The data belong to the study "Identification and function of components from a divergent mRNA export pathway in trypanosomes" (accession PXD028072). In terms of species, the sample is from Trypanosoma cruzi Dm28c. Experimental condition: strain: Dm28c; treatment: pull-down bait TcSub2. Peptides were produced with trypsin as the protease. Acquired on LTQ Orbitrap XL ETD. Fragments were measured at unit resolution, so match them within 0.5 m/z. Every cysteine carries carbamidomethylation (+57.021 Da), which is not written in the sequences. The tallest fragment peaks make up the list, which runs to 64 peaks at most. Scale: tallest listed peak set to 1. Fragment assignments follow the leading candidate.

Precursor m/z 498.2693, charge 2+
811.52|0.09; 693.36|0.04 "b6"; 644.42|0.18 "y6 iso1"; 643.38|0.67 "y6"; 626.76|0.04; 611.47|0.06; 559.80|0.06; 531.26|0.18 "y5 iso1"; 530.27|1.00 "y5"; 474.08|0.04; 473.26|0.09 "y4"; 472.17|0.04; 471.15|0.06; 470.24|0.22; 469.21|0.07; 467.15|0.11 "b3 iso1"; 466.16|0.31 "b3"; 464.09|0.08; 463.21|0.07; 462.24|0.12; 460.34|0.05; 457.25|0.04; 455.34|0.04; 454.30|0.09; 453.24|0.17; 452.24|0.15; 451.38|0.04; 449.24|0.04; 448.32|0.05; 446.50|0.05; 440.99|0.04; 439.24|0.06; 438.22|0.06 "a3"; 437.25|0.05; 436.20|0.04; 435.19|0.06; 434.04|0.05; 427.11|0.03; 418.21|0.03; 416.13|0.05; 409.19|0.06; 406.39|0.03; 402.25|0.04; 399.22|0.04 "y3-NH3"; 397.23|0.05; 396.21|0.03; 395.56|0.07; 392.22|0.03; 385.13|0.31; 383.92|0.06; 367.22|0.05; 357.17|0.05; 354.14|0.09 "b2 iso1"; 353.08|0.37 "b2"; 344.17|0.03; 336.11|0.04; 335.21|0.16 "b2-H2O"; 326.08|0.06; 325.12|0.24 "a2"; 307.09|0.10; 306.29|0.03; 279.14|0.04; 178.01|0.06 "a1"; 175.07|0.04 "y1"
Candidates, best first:
  [Acetyl]-YFIGGIQR - leaning
Measured neutral mass: 994.524 Da